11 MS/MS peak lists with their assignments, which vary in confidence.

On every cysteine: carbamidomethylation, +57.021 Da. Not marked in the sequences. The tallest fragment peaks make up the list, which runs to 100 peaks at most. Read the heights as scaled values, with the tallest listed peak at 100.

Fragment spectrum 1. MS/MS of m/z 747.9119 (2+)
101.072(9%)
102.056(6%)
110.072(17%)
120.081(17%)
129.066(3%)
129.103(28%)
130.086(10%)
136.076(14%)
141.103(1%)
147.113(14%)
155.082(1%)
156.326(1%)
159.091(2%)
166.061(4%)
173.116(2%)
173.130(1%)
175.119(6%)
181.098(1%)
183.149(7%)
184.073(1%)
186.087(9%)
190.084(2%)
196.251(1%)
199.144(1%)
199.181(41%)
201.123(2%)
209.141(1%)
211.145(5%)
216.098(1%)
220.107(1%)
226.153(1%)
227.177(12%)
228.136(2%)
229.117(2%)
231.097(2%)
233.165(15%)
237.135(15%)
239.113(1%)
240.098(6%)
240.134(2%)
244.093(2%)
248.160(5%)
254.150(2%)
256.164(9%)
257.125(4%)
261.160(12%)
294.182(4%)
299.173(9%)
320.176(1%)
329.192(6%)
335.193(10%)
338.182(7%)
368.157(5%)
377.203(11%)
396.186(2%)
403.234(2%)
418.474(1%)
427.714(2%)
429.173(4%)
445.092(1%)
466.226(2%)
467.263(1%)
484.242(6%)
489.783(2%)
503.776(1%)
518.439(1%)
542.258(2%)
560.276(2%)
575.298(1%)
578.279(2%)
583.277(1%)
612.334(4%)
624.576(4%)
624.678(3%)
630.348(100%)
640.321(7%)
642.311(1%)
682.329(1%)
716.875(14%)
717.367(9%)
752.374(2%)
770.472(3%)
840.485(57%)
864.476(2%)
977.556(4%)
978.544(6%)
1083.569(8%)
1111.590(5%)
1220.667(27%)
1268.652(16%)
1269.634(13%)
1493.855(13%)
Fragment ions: immonium E 102.06, y1-H2O 129.10, y1-NH3 130.09, y1 147.11, int GGA 186.09, a2 199.18, b2 227.18, int IGG 228.14, int PGV 254.15, int IGGA 299.17, y3 377.20, int PGVTE 484.24, y6-H2O 612.33, y6 630.35, y8 840.49, y10 1083.57, y13 1268.65
Top candidate: IIGGANEPIPGVTEK [90%]
Modified residues: none
Molecular formula: C66H111N17O22
Taxon: Trypanosoma brucei
Order not shown by the fragments: G3-A5, N6-E7, P8-I9, P10-V12, T13-E14

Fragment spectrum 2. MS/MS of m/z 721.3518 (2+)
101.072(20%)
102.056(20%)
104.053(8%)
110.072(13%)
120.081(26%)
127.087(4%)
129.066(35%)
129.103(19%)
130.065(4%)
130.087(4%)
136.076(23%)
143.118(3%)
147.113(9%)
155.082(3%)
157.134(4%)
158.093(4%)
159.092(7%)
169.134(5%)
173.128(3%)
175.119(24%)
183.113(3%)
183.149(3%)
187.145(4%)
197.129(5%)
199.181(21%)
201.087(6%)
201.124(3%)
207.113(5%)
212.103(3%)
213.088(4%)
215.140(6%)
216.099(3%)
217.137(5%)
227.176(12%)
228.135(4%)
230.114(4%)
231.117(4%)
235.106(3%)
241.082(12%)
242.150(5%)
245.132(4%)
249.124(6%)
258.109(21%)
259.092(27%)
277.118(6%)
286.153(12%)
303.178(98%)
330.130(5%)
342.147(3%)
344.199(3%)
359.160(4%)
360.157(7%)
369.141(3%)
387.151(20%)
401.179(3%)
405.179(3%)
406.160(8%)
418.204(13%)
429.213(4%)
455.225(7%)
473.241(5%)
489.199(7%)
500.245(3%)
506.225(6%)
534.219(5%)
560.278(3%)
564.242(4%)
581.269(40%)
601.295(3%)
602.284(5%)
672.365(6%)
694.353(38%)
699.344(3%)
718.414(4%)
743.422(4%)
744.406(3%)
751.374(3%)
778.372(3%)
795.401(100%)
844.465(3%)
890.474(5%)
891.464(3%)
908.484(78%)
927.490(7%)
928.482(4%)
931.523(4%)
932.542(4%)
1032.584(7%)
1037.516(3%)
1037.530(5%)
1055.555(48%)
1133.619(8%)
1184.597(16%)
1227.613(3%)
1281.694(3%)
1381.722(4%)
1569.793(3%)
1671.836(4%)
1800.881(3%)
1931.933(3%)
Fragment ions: a2 101.07, immonium E 102.06, immonium F 120.08, b2 129.07, immonium Y 136.08, y1-NH3 158.09, y1 175.12, int LT-CO 187.15, int LT-H2O 197.13, int AE 201.09, int LT 215.14, a3 230.11, int EE-H2O 241.08, int EF-CO 249.12, b3 258.11, int EE 259.09, int EF 277.12, y2-NH3 286.15, y2 303.18, int AEE 330.13, a4 359.16, b4-H2O 369.14, b4 387.15, y3-NH3 401.18, int EEF 406.16, y3 418.20, a5 506.23, b5 534.22, y4-NH3 564.24, y4 581.27, y5 694.35, y6-NH3 778.37, y6 795.40, y7-H2O 890.47, y7-NH3 891.46, y7 908.48, y8 1055.56, y9 1184.60
Top candidate: GAEEFLTLYDQR [99%]
Modified residues: none
Molecular formula: C64H96N16O22
Taxon: Trypanosoma brucei
Order not shown by the fragments: G1-A2

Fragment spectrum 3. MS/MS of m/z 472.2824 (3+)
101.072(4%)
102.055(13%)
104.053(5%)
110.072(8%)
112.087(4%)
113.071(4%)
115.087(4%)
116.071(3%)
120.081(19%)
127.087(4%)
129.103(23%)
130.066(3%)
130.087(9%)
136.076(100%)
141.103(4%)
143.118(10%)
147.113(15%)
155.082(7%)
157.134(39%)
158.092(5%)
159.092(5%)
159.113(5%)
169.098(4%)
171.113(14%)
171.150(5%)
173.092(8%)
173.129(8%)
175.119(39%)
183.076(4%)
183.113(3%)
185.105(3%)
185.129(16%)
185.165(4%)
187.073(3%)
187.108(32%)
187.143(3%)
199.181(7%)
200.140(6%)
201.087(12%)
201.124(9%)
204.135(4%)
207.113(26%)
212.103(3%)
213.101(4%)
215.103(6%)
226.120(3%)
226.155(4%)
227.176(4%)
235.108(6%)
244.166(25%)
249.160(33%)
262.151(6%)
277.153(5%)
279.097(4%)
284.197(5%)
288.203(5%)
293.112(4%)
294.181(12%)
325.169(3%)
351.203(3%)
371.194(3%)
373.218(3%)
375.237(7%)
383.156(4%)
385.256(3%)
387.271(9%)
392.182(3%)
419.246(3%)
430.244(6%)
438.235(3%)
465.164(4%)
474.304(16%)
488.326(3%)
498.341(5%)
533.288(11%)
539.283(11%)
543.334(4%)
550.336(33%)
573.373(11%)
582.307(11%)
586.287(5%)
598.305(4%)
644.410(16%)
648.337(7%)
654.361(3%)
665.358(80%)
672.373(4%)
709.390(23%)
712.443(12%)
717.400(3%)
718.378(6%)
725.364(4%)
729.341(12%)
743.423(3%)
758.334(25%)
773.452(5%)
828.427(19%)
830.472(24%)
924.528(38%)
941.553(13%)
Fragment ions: immonium R-NH3 112.09, y1-NH3 158.09, b2-NH3 169.10, y1 175.12, b5-H2O^2+ 207.11, y2 288.20, y3 385.26, y4 498.34
Top candidate: KGSASKSASLLPIR [90%]
Modified residues: none
Molecular formula: C61H111N19O19
Taxon: Trypanosoma brucei
Order not shown by the fragments: K1-L10

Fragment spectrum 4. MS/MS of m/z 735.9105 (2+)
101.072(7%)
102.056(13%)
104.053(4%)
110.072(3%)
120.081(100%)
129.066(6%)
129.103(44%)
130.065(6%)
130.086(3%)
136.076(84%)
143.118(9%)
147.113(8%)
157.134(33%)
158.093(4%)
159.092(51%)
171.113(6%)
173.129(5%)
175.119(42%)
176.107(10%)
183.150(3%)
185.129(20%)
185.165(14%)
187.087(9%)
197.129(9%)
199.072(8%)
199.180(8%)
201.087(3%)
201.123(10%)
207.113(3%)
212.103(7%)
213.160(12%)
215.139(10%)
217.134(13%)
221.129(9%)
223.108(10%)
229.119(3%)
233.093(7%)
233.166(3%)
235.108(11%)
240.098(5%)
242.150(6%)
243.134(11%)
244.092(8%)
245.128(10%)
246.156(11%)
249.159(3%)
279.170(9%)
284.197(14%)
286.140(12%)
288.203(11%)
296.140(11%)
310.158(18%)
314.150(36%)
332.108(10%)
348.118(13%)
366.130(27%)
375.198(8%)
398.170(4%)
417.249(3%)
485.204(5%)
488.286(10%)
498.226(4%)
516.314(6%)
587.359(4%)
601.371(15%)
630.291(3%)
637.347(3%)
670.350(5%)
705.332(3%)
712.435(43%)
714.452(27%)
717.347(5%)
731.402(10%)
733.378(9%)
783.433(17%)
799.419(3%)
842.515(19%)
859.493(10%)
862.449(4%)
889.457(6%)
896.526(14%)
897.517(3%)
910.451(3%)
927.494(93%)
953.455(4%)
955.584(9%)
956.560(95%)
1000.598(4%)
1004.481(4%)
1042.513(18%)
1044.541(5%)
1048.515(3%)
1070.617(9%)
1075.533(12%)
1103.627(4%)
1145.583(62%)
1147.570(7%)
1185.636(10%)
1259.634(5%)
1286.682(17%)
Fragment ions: immonium Q 101.07, immonium E 102.06, a2 157.13, y1-NH3 158.09, y1 175.12, b2 185.13, y2 246.16, y3 375.20, y4 488.29, b5-H2O 498.23, y5 601.37, y6 714.45, y7 842.52, y8 955.58, y9 1070.62, y10 1185.64, y11 1286.68
Top candidate: ALTDDLQLLIEAR [99%]
Modified residues: none
Molecular formula: C64H111N17O22
Order not shown by the fragments: A1-L2

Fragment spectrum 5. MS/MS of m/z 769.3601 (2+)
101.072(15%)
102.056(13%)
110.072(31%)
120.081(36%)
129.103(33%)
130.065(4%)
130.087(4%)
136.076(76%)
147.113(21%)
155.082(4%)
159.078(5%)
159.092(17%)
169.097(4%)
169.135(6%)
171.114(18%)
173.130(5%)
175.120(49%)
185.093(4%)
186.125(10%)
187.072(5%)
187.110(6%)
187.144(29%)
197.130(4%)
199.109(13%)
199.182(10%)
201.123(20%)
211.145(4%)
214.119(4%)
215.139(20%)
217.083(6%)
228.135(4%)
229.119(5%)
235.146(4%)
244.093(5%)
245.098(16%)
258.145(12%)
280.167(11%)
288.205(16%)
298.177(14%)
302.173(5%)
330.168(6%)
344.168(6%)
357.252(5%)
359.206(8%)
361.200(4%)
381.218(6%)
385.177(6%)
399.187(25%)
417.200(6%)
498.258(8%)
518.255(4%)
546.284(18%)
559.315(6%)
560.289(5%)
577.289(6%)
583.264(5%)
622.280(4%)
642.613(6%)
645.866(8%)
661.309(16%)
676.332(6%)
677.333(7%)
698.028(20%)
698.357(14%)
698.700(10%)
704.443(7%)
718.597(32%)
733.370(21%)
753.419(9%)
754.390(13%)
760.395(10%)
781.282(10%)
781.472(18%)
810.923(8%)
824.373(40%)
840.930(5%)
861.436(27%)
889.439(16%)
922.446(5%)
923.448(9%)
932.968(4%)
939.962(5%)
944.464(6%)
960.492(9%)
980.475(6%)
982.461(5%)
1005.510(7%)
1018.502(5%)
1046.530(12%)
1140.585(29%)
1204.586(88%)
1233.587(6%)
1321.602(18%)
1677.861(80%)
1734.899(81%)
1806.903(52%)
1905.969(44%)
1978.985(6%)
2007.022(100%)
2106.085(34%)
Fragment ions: immonium Q 101.07, a1 102.06, immonium F 120.08, a2 159.08, y1 175.12, b2 187.07, y3 359.21, y7 733.37, y8 861.44, y9 960.49, y11-CH4SO 1140.59, y11 1204.59
Top candidate: EGFPM(+15.99)VQGVM(+15.99)APSR [99%]
Modified residues: oxidation on M5 and oxidation on M10
Molecular formula: C65H104N18O21S2
Order not shown by the fragments: E1-G2, P4-M5, G8-A11, P12-S13

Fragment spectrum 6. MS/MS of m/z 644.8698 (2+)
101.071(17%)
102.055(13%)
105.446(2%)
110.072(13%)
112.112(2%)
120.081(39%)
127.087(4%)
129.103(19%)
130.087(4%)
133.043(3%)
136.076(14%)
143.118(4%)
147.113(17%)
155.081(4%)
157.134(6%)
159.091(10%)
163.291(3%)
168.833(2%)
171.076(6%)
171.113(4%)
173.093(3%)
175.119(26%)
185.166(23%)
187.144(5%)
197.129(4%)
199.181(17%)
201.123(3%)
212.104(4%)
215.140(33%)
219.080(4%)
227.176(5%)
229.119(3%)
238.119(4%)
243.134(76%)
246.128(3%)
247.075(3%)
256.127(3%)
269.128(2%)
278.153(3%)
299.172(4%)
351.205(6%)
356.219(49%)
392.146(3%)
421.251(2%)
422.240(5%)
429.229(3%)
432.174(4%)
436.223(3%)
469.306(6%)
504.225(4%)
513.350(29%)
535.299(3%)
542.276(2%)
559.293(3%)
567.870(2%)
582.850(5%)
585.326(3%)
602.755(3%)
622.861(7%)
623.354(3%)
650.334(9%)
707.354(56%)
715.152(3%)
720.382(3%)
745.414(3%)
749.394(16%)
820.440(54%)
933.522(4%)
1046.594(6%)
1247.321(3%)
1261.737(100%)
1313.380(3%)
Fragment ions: immonium E 102.06, immonium F 120.08, int GP-CO 127.09, y1-H2O 129.10, y1-NH3 130.09, int IG-CO 143.12, y1 147.11, int GP 155.08, int IG 171.11, int LI-CO 199.18, a2 215.14, int LI 227.18, b2 243.13, b3 356.22, y4 422.24, b4 469.31, int PMFAG 504.23, y6 650.33, y7 707.35, y8 820.44, y9 933.52
Top candidate: IELIIGPMFAGK [98%]
Modified residues: none
Molecular formula: C61H101N13O15S
Taxon: Trypanosoma brucei
Order not shown by the fragments: I1-E2, P7-M8, F9-G11

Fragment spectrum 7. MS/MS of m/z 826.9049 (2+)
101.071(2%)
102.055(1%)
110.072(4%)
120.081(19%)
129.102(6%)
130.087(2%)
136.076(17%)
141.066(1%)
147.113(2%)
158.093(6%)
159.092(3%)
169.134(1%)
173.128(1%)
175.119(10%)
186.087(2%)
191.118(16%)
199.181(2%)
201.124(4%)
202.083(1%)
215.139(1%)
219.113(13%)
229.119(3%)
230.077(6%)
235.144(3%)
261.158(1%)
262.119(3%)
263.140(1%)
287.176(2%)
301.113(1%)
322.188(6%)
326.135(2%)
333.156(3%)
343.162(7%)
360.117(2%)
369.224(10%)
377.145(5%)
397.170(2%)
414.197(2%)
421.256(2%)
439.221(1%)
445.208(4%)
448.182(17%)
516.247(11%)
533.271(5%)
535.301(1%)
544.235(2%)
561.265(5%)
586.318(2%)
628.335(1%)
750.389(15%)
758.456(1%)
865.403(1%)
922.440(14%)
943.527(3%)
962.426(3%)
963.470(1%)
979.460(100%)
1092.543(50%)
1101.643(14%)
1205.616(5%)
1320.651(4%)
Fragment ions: immonium F 120.08, y1-NH3 158.09, y1 175.12, a2 191.12, int DL-CO 201.12, int ND-CO 202.08, b2 219.11, int DL 229.12, int ND 230.08, int FN 262.12, y2 322.19, b3 333.16, int NDL 343.16, int FND 377.15, y3 421.26, b4 448.18, a5 533.27, y4 535.30, b5-NH3 544.24, b5 561.27, y6 750.39, y8 922.44, y9-NH3 962.43, y9 979.46, y10 1092.54, y11 1205.62, y12 1320.65
Top candidate: AFNDLLGGDNTNVFR [99%]
Modified residues: none
Molecular formula: C72H109N21O24
Order not shown by the fragments: A1-F2, G8-D9, N10-T11

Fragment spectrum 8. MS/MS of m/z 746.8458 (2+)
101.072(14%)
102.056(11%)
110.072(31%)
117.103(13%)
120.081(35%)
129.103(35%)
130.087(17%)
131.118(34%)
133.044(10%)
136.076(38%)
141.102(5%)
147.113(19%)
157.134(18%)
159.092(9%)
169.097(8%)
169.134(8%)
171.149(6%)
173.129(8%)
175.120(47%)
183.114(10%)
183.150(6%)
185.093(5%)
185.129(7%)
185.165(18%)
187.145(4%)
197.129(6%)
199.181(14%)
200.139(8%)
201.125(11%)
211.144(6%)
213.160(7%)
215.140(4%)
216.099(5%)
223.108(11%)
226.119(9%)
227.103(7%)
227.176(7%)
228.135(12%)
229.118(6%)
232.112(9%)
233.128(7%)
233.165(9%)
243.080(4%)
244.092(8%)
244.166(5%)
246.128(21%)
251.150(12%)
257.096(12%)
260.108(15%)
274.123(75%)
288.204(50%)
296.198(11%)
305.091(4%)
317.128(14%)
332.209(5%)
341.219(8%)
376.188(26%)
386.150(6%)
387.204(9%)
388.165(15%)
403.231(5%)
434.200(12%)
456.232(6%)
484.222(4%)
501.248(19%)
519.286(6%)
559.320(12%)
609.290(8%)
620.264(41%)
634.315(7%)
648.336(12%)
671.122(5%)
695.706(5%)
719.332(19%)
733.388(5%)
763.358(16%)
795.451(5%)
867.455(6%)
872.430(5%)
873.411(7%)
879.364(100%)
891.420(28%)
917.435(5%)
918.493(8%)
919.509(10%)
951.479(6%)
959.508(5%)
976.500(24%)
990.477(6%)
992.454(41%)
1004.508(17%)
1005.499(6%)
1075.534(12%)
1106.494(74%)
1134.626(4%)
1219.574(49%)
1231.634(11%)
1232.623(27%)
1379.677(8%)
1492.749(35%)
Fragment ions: immonium E 102.06, immonium C(cam) 133.04, y1 175.12, a2 246.13, b2 274.12, int CVG 317.13, int INI 341.22, b3 387.20, int CIN 388.17, y4 434.20, b4-NH3 484.22, b4 501.25, y6 620.26, y7 719.33, y8 879.36, y9 992.45, y10 1106.49, y11 1219.57
Top candidate: LCINICVGESGDR [99%]
Modified residues: only the fixed ones
Molecular formula: C59H101N19O22S2
Taxon: Trypanosoma brucei
Order not shown by the fragments: L1-C2, G8-E9, S10-D12

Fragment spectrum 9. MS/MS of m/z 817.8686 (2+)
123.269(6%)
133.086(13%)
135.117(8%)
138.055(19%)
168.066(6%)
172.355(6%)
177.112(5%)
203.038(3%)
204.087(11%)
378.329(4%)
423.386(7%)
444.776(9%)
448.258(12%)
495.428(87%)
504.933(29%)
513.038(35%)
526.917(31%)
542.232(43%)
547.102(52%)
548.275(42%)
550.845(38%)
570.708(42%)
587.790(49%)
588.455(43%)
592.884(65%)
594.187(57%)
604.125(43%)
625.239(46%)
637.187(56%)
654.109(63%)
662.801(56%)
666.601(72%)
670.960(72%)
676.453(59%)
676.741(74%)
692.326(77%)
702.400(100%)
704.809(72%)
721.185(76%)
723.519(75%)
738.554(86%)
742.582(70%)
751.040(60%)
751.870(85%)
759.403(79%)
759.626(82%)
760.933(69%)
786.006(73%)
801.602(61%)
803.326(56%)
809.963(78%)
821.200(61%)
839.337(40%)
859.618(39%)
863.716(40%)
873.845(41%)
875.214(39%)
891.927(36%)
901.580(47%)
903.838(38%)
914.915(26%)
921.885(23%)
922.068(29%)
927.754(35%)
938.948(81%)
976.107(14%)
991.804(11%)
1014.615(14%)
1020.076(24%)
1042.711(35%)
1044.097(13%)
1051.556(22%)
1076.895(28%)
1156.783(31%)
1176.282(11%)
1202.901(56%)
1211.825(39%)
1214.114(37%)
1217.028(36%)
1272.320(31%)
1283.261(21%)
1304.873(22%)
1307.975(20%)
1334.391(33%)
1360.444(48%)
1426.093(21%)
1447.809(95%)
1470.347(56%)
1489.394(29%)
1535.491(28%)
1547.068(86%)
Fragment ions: y5 692.33
Top candidate: YKHEAPCGWTEEK [60%]

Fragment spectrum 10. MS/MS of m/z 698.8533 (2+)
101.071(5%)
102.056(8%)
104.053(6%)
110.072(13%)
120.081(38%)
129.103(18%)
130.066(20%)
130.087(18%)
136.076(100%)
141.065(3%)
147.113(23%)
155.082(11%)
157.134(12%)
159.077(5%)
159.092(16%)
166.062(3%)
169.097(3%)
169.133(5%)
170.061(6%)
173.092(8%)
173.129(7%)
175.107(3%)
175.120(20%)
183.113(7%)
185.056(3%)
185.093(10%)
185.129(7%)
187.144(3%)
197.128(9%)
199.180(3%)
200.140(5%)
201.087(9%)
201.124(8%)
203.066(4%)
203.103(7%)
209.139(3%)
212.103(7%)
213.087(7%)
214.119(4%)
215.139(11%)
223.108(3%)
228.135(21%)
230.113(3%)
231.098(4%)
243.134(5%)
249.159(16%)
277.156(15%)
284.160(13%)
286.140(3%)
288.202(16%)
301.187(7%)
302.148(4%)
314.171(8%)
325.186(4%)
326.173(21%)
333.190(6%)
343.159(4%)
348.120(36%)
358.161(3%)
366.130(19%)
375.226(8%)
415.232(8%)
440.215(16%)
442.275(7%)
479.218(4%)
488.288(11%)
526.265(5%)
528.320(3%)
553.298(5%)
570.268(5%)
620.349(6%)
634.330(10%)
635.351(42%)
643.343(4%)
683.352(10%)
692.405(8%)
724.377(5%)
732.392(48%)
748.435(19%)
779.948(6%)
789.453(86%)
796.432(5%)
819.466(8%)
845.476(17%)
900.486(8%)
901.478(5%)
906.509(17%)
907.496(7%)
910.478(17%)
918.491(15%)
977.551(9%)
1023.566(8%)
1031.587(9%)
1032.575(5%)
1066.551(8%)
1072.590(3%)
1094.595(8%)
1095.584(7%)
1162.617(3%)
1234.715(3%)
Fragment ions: immonium E 102.06, immonium F 120.08, y1-H2O 129.10, y1-NH3 130.09, immonium Y 136.08, y1 147.11, b2-H2O 185.06, b2 203.07, int PGF 302.15, b3-H2O 348.12, b3 366.13, y3 375.23, int PGFL 415.23, b4 479.22, int PGFLL 528.32, int PGFLLD 643.34, y6 692.41, y7 789.45, y8-H2O 900.49, y8-NH3 901.48, y8 918.49, y9 1031.59
Top candidate: DSYLEPGFLLDK [99%]
Modified residues: none
Molecular formula: C65H97N13O21
Taxon: Trypanosoma brucei
Order not shown by the fragments: D1-S2, G7-L9, L10-D11

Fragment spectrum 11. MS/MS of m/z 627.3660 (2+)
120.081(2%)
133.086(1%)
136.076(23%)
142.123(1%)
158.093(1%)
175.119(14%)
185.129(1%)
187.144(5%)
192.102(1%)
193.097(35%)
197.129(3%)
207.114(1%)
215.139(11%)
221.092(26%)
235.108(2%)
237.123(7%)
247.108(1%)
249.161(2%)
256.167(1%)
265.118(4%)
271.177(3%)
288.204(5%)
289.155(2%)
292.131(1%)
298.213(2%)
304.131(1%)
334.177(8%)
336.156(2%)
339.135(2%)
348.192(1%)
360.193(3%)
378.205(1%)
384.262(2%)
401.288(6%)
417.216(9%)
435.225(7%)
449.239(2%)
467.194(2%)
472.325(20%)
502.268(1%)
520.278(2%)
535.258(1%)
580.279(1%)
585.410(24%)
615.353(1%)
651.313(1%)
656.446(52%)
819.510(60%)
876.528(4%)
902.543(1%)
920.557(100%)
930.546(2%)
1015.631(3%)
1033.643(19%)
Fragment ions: immonium Y 136.08, y1-NH3 158.09, y1 175.12, int AL 185.13, int IT-CO 187.14, a2 193.10, int IT-H2O 197.13, int YA-CO 207.11, int IT 215.14, b2 221.09, int YA 235.11, int TY-CO 237.12, int TY-H2O 247.11, int ALA 256.17, int TY 265.12, y2-NH3 271.18, y2 288.20, int LAL 298.21, b3 334.18, int TYA 336.16, int YAL 348.19, int YIT-H2O 360.19, int YIT 378.21, y3-NH3 384.26, y3 401.29, b4-H2O 417.22, b4 435.23, int ITYA 449.24, y4 472.33, b5-H2O 580.28, y5 585.41, b6-H2O 651.31, y6 656.45, y7 819.51, y8-H2O 902.54, y8 920.56, y9-H2O 1015.63, y9 1033.64
Top candidate: GYITYALALLR [99%]
Modified residues: none
Molecular formula: C60H96N14O15
Order not shown by the fragments: G1-Y2

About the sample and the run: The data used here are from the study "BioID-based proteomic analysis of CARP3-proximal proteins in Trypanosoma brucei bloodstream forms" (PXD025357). The sample derives from Trypanosoma brucei. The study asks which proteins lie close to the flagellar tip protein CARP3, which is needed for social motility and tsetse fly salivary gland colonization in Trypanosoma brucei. Proteins were digested with trypsin. The data come from Q Exactive. Processing: isotope clusters collapsed and converted to charge 1; other peaks left as measured.